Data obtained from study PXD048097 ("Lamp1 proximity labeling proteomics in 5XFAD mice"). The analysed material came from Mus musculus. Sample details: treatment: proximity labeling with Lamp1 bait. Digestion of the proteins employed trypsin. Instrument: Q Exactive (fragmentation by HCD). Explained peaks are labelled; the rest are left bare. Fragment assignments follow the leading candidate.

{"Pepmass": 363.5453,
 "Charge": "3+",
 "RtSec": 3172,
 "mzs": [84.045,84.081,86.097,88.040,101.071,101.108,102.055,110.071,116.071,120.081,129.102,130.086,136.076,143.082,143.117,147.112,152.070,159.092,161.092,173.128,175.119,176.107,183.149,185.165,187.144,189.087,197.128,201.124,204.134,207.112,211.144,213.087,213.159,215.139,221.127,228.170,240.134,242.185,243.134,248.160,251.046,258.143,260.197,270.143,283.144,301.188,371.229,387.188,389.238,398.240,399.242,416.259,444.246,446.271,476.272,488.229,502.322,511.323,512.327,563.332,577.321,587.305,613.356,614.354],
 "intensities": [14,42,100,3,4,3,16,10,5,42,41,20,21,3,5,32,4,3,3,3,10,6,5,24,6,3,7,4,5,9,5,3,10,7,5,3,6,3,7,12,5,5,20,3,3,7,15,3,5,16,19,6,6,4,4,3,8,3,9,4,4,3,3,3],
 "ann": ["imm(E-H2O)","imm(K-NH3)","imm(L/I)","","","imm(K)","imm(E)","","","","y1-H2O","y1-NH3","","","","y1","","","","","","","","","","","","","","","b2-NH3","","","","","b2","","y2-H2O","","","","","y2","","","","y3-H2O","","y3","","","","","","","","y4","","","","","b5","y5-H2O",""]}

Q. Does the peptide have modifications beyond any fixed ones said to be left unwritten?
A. No, none to report.

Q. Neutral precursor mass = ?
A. Neutral mass: 1087.614 Da; formula: (m/z − 1.00728) × 3.

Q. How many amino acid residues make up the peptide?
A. Residue count: 9.

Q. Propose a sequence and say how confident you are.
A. VKETELELK
Reliability: 99%
Other contenders: none in contention

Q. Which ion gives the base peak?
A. mz=86.097; ion=imm(L/I); description=the immonium ion of leucine or isoleucine

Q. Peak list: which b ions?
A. b2 and b5.